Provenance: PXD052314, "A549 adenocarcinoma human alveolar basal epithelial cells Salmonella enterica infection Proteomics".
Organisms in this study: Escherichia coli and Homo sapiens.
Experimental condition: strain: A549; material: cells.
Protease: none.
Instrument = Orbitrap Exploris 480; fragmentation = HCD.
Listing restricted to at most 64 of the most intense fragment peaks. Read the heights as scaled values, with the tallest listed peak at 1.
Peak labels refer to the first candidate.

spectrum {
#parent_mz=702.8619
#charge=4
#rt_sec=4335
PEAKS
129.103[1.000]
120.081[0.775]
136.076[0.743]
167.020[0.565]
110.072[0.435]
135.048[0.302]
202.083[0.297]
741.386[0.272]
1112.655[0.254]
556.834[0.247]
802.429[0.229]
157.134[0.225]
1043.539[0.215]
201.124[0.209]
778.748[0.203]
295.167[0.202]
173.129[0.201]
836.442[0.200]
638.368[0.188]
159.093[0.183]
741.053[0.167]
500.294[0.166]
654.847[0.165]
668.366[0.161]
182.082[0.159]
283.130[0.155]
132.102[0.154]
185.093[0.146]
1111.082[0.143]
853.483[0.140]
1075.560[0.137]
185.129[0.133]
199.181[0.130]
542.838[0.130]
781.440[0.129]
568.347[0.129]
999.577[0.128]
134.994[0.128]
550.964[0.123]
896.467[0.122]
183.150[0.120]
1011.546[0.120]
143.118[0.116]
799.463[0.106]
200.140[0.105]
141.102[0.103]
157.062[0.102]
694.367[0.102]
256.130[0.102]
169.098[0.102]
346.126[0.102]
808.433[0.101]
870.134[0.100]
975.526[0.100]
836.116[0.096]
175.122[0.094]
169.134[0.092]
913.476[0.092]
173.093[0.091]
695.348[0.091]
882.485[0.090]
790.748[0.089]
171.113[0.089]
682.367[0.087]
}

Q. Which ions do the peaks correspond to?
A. 110.072: imm(H), 120.081: imm(F), 136.076: imm(Y), 159.093: imm(W), 175.122: y1, 202.083: b2, 654.847: y10++, 668.366: y5, 741.053: y18+++, 741.386: y18+++ iso1, 778.748: y19+++, 781.440: y6, 802.429: y20+++, 836.116: y21+++, 882.485: y14++, 896.467: y7, 975.526: y15++, 1043.539: y8, 1075.560: y17++, 1111.082: y18++

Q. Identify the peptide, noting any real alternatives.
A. SNTTAIAEAWARLDHKFDLMYAKR
Assignment confidence: 99%

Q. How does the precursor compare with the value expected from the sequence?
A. The calculated value is m/z 702.8617, and the resulting error is +0.3 ppm.

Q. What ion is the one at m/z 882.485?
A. The identity of the m/z 882.485 peak is y14++: the last 14 residues (ARLDHKFDLMYAKR), charge 2+.

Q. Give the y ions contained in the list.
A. y1, y5, y6, y7, y8, y10, y14, y15, y17, y18, y19, y20 and y21.

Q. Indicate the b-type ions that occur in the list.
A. b2.